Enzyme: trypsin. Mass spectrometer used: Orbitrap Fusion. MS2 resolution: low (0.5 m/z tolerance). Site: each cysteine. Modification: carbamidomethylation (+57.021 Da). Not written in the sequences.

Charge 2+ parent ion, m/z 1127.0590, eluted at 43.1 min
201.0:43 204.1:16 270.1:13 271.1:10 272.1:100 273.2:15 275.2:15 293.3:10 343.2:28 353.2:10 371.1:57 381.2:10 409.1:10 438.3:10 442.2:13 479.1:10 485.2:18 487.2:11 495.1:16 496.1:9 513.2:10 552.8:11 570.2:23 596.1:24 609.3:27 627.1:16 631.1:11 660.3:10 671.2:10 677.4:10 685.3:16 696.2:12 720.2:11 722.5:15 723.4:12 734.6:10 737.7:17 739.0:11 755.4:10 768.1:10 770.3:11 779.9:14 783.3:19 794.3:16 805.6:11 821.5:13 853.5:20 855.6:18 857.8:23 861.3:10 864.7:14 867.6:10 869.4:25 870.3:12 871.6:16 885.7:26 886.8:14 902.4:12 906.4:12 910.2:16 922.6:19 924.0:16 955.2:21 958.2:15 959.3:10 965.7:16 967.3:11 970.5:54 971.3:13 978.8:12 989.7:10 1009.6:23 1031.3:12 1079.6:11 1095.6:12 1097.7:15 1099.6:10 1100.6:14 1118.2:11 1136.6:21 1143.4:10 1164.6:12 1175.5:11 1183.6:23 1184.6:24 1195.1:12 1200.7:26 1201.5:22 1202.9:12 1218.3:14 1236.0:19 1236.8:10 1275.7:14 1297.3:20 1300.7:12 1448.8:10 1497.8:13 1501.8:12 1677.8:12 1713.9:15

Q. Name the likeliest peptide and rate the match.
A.
1. TVAVIGPNSDVTETM[Oxidation]IGNYAGK (prob. 99%)

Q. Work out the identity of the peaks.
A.
272.1,b3
371.1,b4
970.5,y9
201.0,b2
343.2,a4
609.3,y6
869.4,y8
1136.6,b12-H2O
204.1,y2
275.2,y3
971.3,y9 iso1
821.5,b9-H2O
870.3,y8 iso1
1118.2,parent-H2O^2+
438.3,y4
353.2,b4-H2O

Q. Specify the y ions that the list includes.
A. y2, y3, y4, y6, y8 and y9.

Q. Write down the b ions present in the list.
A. b2, b3 and b4.

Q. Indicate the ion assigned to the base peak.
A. The m/z 272.1 peak is b3, meaning the first 3 residues (TVA), charge 1+.

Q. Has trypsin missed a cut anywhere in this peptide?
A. No missed sites.